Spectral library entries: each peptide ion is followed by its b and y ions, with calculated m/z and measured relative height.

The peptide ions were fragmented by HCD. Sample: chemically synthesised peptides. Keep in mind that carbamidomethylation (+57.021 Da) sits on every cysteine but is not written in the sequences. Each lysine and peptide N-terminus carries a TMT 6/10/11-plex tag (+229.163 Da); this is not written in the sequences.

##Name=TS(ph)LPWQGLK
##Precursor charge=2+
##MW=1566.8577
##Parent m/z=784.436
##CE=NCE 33
m/z=957.572; I=100; label=y_6
m/z=376.276; I=42; label=y_1
m/z=546.381; I=40; label=y_3
m/z=331.218; I=28; label=b_1
m/z=498.216; I=27; label=b_2
m/z=1070.656; I=26; label=y_7
m/z=611.300; I=17; label=b_3
m/z=674.440; I=16; label=y_4
m/z=860.519; I=9; label=y_5
m/z=489.360; I=8; label=y_2
m/z=1022.491; I=6; label=b_6
m/z=479.290; I=4; label=y_6++
m/z=1192.596; I=4; label=b_8
m/z=619.331; I=2; label=y_8++
m/z=894.432; I=2; label=b_5
m/z=1237.654; I=2; label=y_8
m/z=535.832; I=1; label=y_7++
m/z=1079.512; I=1; label=b_7

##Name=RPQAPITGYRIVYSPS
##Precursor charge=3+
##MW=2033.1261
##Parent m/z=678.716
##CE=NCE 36
m/z=203.103; I=100; label=y_2
m/z=916.523; I=25; label=b_14++
m/z=290.135; I=15; label=y_3
m/z=390.240; I=13; label=b_5++
m/z=873.007; I=12; label=b_13++
m/z=1142.584; I=12; label=y_10
m/z=341.714; I=11; label=b_4++
m/z=386.271; I=11; label=b_1
m/z=446.782; I=11; label=b_6++
m/z=685.399; I=10; label=b_10++
m/z=791.475; I=10; label=b_12++
m/z=525.817; I=8; label=b_8++
m/z=306.195; I=5; label=b_3++
m/z=607.348; I=5; label=b_9++
m/z=682.420; I=5; label=b_4
m/z=1041.536; I=5; label=y_9
m/z=1352.721; I=5; label=y_12
m/z=483.324; I=4; label=b_2
m/z=497.306; I=4; label=b_7++
m/z=741.941; I=4; label=b_11++
m/z=984.515; I=2; label=y_8
m/z=1255.668; I=2; label=y_11
m/z=193.639; I=1; label=b_1++
m/z=242.166; I=1; label=b_2++

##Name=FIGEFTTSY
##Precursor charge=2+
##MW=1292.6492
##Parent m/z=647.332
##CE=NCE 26
m/z=676.387; I=100; label=b_4
m/z=823.455; I=88; label=b_5
m/z=269.113; I=73; label=y_2
m/z=924.503; I=69; label=b_6
m/z=1025.551; I=55; label=b_7
m/z=182.081; I=42; label=y_1
m/z=1112.583; I=20; label=b_8
m/z=490.323; I=14; label=b_2
m/z=370.161; I=12; label=y_3
m/z=547.344; I=9; label=b_3

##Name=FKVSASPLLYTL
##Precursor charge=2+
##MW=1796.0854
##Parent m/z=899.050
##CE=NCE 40
m/z=539.837; I=100; label=b_6++
m/z=644.905; I=72; label=b_8++
m/z=588.363; I=17; label=b_7++
m/z=701.447; I=14; label=b_9++
m/z=1078.666; I=13; label=b_6
m/z=233.150; I=11; label=y_2
m/z=734.497; I=11; label=b_2
m/z=991.634; I=10; label=b_5
m/z=920.597; I=8; label=b_4
m/z=833.565; I=6; label=b_3
m/z=377.239; I=4; label=b_1
m/z=1288.803; I=4; label=b_8
m/z=132.102; I=3; label=y_1
m/z=782.979; I=2; label=b_10++
m/z=1175.719; I=1; label=b_7
m/z=1401.887; I=1; label=b_9

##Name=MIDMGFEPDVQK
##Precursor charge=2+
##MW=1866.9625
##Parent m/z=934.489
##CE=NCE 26
m/z=589.322; I=100; label=b_3
m/z=815.482; I=90; label=y_5
m/z=603.403; I=77; label=y_3
m/z=1053.495; I=74; label=b_7
m/z=1279.655; I=67; label=y_9
m/z=1265.574; I=52; label=b_9
m/z=376.276; I=44; label=y_1
m/z=361.211; I=34; label=b_1
m/z=1148.615; I=31; label=y_8
m/z=474.295; I=30; label=b_2
m/z=1394.682; I=30; label=y_10
m/z=720.362; I=29; label=b_4
m/z=924.452; I=23; label=b_6
m/z=504.334; I=20; label=y_2
m/z=944.525; I=20; label=y_6
m/z=1507.766; I=17; label=y_11
m/z=777.384; I=16; label=b_5
m/z=1492.701; I=14; label=b_11
m/z=1091.593; I=12; label=y_7
m/z=718.430; I=4; label=y_4

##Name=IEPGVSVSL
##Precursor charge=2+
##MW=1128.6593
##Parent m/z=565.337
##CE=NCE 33
m/z=219.134; I=100; label=y_2
m/z=812.472; I=92; label=b_6
m/z=725.440; I=69; label=b_5
m/z=472.297; I=64; label=b_2
m/z=626.371; I=53; label=b_4
m/z=911.540; I=41; label=b_7
m/z=132.102; I=20; label=y_1
m/z=343.254; I=7; label=b_1
m/z=998.572; I=7; label=b_8

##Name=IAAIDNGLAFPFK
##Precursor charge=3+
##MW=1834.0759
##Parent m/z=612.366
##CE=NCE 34
m/z=620.397; I=100; label=y_3
m/z=884.504; I=66; label=b_7
m/z=310.702; I=43; label=y_3++
m/z=376.276; I=29; label=y_1
m/z=523.344; I=22; label=y_2
m/z=767.465; I=18; label=y_4
m/z=598.413; I=17; label=b_4
m/z=1068.625; I=17; label=b_9
m/z=713.440; I=16; label=b_5
m/z=485.328; I=14; label=b_3
m/z=838.502; I=14; label=y_5
m/z=384.236; I=10; label=y_4++
m/z=997.588; I=10; label=b_8
m/z=476.297; I=7; label=y_6++
m/z=827.482; I=5; label=b_6
m/z=343.254; I=3; label=b_1
m/z=1215.693; I=3; label=b_10
m/z=414.291; I=2; label=b_2

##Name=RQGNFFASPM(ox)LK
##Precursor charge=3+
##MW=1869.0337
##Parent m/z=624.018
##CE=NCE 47
m/z=376.276; I=100; label=y_1
m/z=489.360; I=70; label=y_2
m/z=416.735; I=42; label=b_5++
m/z=490.269; I=42; label=b_6++
m/z=343.201; I=39; label=b_4++
m/z=685.394; I=20; label=b_4
m/z=386.271; I=16; label=b_1
m/z=525.788; I=15; label=b_7++
m/z=832.463; I=14; label=b_5
m/z=636.395; I=9; label=y_3
m/z=979.531; I=8; label=b_6
m/z=569.304; I=7; label=b_8++
m/z=514.330; I=5; label=b_2
m/z=367.228; I=4; label=y_4++
m/z=1050.568; I=4; label=b_7
m/z=193.639; I=3; label=b_1++
m/z=286.179; I=3; label=b_3++
m/z=650.352; I=3; label=y_9++
m/z=733.448; I=3; label=y_4
m/z=257.669; I=2; label=b_2++
m/z=1137.600; I=2; label=b_8

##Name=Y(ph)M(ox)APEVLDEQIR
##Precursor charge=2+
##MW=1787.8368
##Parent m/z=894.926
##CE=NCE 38
m/z=545.304; I=100; label=y_4
m/z=175.119; I=44; label=y_1
m/z=473.200; I=39; label=b_1
m/z=1098.579; I=31; label=y_9
m/z=416.262; I=24; label=y_3
m/z=872.484; I=18; label=y_7
m/z=1169.616; I=14; label=y_10
m/z=691.272; I=12; label=b_3
m/z=773.415; I=12; label=y_6
m/z=660.331; I=11; label=y_5
m/z=917.368; I=10; label=b_5
m/z=620.235; I=9; label=b_2
m/z=288.203; I=8; label=y_2
m/z=1016.436; I=7; label=b_6
m/z=1244.547; I=4; label=b_8
m/z=1001.526; I=2; label=y_8
m/z=1129.520; I=2; label=b_7
m/z=1373.590; I=2; label=b_9
m/z=436.745; I=1; label=y_7++